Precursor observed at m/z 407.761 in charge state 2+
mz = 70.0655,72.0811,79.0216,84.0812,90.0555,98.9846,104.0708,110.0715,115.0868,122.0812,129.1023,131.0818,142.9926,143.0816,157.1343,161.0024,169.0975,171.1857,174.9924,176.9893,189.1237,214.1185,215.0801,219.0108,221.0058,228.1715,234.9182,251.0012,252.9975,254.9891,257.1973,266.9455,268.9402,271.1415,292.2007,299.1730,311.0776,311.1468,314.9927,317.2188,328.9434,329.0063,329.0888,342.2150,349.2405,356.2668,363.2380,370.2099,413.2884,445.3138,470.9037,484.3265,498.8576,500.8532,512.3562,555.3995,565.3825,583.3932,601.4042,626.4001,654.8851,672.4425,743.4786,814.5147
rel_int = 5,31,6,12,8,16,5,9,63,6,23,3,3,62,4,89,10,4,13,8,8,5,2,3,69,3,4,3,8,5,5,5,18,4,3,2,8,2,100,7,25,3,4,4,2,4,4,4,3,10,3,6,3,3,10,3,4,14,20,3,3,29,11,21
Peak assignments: 90.0555 [y1 +A], 189.1237 [y2 +V], 317.2188 [y3 +K], 445.3138 [y4 +K], 601.4042 [y6 +GV], 672.4425 [y7 +A], 743.4786 [y8 +A], 143.0816 [b2 +AA], 214.1185 [b3 +A], 271.1415 [b4 +G], 370.2099 [b5 +V], 626.4001 [b7 +KK], 363.2380 [b8 2+ +V], 115.0868 [a2], 342.2150 [a5], 814.5147 [precursor], 299.1730 [internal-AAGV], 356.2668 [internal-VKK], 413.2884 [internal-GVKK], 72.0811 [imm(V)], 84.0812 [imm(K-NH3)]
Peptide call: AAAGVKKVA
Match confidence: 0.99
Modified residues: none; Intensity explained: 38%; From protein: Histone H1.5 (H1-5, P16401); Organism: Homo sapiens; Precursor neutral mass: 813.507 Da

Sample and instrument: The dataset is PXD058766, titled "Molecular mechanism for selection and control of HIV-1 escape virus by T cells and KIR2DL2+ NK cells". Organisms in this study: Homo sapiens and Human immunodeficiency virus 1. The study examines how HLA-C*12:02-restricted CD8+ T cells select an HIV-1 Pol escape mutant (PolV472A) and how KIR2DL2+ NK cells recognise cells infected with it. HLA class I immunopeptidomes were profiled from CD4.221-C*12:02 cells infected with wild-type NL4-3 or the PolV472A mutant virus, each sample split into odd and even HPLC fraction pools. Conditions of this sample: strain: CD4.221-C*12:02; material: B lymphoblastoid cells; treatment: HIV-1 NL4-3 PolV472A infection; genotype: virus Pol V472A mutant; time: 3 days post infection; extract: HLA class I peptides (W6/32 immunoprecipitation); fraction: odd fraction pool. Enzyme field: none; sample not digested. Instrument of acquisition: Q Exactive HF.